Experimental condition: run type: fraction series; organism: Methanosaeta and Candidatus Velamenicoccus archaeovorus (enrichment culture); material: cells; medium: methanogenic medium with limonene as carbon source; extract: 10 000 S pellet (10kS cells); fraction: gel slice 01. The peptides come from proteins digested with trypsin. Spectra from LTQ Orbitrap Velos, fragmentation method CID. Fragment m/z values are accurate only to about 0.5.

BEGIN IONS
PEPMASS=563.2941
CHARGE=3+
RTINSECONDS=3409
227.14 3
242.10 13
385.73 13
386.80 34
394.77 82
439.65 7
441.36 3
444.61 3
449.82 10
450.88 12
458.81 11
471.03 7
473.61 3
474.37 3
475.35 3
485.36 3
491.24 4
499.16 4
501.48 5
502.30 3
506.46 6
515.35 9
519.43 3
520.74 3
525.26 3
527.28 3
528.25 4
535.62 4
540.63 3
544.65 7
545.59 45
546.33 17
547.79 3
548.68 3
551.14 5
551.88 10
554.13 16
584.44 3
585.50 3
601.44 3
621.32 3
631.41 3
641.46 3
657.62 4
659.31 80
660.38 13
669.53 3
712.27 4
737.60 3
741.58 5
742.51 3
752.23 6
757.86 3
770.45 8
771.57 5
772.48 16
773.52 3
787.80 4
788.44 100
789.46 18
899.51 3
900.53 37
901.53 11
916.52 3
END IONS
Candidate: M[Oxidation]LDLGILQPESQTAR
Certainty: 90%
Next best: nothing close
Mods: oxidation on M1; Theoretical neutral mass: 1686.8611 Da; Intensity explained: 68%; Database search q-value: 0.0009; Order not fixed by the main ion series: M1-G5, P9-S11, Q12-R15
Peak labels: y7-H2O++ at 385.73, b7++ at 386.80, y7++ at 394.77, y8-H2O++ at 449.82, b8++ at 450.88, y8++ at 458.81, y4+ at 475.35, y9++ at 515.35, b5-H2O+ at 528.25, b5+ at 546.33, b6+ at 659.31, b6+ isotope at 660.38, y7-H2O+ at 770.45, y7-H2O+ isotope at 771.57, b7+ at 772.48, b7+ isotope at 773.52, y7+ at 788.44, y7+ isotope at 789.46, b8+ at 900.53, b8+ isotope at 901.53, y8+ at 916.52